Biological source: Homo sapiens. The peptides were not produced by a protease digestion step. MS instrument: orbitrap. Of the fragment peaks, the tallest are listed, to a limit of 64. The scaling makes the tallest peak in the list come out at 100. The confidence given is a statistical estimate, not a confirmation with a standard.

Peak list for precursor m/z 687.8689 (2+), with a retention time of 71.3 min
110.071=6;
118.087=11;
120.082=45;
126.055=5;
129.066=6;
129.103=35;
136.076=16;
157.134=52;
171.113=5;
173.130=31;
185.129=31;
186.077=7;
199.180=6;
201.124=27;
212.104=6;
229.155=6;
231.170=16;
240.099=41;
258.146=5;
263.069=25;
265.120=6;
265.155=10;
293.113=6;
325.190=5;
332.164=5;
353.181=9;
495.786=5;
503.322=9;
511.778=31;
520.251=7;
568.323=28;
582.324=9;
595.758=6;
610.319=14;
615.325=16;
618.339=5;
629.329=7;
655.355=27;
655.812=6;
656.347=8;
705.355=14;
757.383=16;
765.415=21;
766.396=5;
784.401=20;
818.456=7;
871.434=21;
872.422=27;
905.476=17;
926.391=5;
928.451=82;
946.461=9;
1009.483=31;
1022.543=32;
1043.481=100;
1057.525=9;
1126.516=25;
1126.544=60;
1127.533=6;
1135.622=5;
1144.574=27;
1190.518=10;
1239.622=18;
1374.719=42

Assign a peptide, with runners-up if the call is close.
[Gln->pyro-Glu]-QQLKEFDGKSLV
ID confidence: 99%

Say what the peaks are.
ion	m/z
b10-18	1126.544
imm(F)	120.082
prec	1374.719
b2	240.099
y9	1022.543
y9^2	511.778
y10^2	568.323
b7	872.422
b10	1144.574
y7	765.415
b11-18	1239.622
b6	757.383
y2	231.170
b5	610.319
y1	118.087
b9	1057.525
a5	582.324
y5	503.322
b3	353.181
b11^2	629.329
a2	212.104
b10-17	1127.533
y10	1135.622
y6	618.339
a3	325.190

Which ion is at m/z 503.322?
m/z 503.322 is assigned as y5, that is, the last 5 residues (GKSLV), charge 1+.